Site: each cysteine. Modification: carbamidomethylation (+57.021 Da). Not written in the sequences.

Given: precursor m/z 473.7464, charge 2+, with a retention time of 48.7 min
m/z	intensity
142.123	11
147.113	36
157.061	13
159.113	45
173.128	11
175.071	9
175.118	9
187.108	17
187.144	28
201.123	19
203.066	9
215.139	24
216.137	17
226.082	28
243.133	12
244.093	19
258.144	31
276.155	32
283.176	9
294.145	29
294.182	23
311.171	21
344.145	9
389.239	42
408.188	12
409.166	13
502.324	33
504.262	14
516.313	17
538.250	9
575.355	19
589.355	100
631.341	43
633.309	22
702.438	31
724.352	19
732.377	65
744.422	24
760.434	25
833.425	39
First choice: SDIDELVR [90%]
Chemical formula: C39H67N11O16
Theoretical neutral mass: 945.4767 Da
Precursor error: +1.6 ppm
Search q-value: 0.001
Precursor neutral mass: 945.478 Da
Residues the ladder does not order: S1-D2, E5-V7
Peak assignments:
m/z 175.07: a2
m/z 175.12: y1
m/z 203.07: b2
m/z 516.31: y4
m/z 631.34: y5
m/z 744.42: y6

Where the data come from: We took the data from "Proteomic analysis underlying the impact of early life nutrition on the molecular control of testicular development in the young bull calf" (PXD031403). The sample was sourced from Bos taurus. Experimental condition: material: testes parenchyma. The digesting enzyme was trypsin. MS2 spectra: HCD, acquired on Q Exactive.